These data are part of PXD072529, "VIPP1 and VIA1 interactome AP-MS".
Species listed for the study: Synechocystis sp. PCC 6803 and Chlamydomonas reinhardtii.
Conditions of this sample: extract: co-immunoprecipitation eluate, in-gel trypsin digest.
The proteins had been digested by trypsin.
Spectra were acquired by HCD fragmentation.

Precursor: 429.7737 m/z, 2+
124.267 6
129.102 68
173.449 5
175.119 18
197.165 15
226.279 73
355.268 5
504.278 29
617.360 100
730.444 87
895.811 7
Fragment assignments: {"y1 +R": 175.119, "y4 +SIE": 504.278, "y5 +L": 617.360, "y6 +L": 730.444, "b3 +KLL": 355.268}
Best candidate: KLLSIER
Match probability: 0.99
PTMs: none; Elemental formula: C38H71N11O11; Error: -0.7 ppm; Explained intensity: 58%; Cleavages seen: 4 of 6; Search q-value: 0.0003; From protein: Importin subunit alpha (CHLRE_04g215850v5, A8J9Q1); Location: 99-105; Precursor neutral mass: 857.533 Da